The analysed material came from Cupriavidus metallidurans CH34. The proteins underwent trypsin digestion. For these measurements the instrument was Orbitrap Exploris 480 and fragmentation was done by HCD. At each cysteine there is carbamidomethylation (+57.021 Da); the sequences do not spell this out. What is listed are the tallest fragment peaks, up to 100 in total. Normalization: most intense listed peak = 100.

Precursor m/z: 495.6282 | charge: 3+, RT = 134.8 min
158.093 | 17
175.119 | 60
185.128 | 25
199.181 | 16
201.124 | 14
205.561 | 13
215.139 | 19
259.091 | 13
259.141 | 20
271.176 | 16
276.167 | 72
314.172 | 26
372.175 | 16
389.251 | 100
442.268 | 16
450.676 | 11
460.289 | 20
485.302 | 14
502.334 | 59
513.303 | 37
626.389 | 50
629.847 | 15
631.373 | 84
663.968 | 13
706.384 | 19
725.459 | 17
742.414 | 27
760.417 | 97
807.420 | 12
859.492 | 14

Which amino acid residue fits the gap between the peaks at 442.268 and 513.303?
Gap 71.035: alanine (A), residue mass 71.037.

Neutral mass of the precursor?
1483.863 Da; that is (m/z − 1.00728) times 3.

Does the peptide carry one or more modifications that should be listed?
Modifications to report: none.

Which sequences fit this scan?
AKLEALVEELITR [0.99]

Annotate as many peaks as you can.
- 175.119: y1
- 276.167: y2
- 389.251: y3
- 502.334: y4
- 631.373: y5
- 760.417: y6
- 859.492: y7
- 442.268: b4
- 513.303: b5
- 626.389: b6
- 725.459: b7
- 158.093: y1-17
- 259.141: y2-17
- 485.302: y4-17
- 742.414: y6-18
- 185.128: int. AL
- 215.139: int. IT
- 259.091: int. EE
- 314.172: int. LEA
- 372.175: int. EEL

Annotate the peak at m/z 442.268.
m/z 442.268 is identified as b4, representing the first 4 residues (AKLE), charge 1+.

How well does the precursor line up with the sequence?
We calculate m/z 495.6276, so the error is +1.2 ppm.